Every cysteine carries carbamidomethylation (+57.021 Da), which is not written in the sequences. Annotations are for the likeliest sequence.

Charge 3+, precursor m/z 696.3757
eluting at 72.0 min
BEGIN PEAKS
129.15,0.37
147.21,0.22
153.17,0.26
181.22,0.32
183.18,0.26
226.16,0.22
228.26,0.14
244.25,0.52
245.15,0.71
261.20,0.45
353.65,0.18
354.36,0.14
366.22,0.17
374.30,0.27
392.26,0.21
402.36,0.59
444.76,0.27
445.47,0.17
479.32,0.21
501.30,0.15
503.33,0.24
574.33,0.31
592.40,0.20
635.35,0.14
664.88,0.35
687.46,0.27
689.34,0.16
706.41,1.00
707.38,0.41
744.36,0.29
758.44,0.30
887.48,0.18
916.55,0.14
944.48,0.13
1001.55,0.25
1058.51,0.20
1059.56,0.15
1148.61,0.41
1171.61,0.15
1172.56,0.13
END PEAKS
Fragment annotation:
147.21,y1
244.25,y2
501.30,y4
744.36,y6
944.48,y8
1058.51,y9
1171.61,y10
366.22,b3
479.32,b4
592.40,b5
706.41,b6
353.65,b6++
402.36,b7++
916.55,b8
129.15,y1-H2O
226.16,y2-H2O
574.33,b5-H2O
689.34,b6-NH3
707.38,b6 isotope
1059.56,y9 isotope
1172.56,y10 isotope
Interpretation: VEHLINPILNSLNEEQPK (prob. 99%)
Modified residues: none
Theoretical neutral mass: 2086.1059 Da
Error: -0.3 ppm
Intensity explained: 52%
Bonds covered: 12 of 17
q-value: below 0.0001
Observed mass: 2086.105 Da
Order not fixed by the main ion series: V1-H3, S11-L12, N13-E14, E15-Q16

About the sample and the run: The sample material stems from Salmonella phage SPN3US. The peptides come from proteins digested with trypsin. MS/MS acquired on Orbitrap Fusion Lumos. Low-resolution MS/MS; allow 0.5 m/z on fragment masses.